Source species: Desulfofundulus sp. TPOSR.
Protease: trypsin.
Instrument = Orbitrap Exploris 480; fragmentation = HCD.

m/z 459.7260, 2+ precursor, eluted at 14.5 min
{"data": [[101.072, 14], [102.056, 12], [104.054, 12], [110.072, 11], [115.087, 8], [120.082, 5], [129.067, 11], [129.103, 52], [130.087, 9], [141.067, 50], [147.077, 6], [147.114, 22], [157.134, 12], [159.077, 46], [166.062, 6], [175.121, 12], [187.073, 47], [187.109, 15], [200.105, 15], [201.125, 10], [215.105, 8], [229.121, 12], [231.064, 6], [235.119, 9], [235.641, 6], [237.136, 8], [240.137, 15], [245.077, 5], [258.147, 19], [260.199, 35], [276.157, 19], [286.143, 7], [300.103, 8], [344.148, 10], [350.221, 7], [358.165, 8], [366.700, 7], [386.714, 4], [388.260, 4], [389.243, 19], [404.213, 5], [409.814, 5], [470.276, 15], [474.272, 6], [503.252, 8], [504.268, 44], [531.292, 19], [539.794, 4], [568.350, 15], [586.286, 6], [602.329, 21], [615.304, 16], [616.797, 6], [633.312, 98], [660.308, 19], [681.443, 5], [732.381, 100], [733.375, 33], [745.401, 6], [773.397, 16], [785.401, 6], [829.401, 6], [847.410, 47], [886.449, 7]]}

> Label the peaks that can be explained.
y1 +K 147.114; y2 +E 276.157; y3 +L 389.243; y4 +D 504.268; y5 +E 633.312; y6 +V 732.381; y6^2 366.700; y7 +D 847.410; b2 +AD 187.073; b3 +V 286.143; y1-H2O 129.103; y1-NH3 130.087; y5-H2O 615.304; y7-H2O 829.401; a2 159.077; a3 258.147; int DV-CO 187.109; int VE-CO 201.125; int DV 215.105; int VE 229.121; int ED 245.077; int DVE 344.148; int EDL 358.165; imm. E 102.056

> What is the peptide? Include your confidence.
ADVEDLEK
Confidence: 99%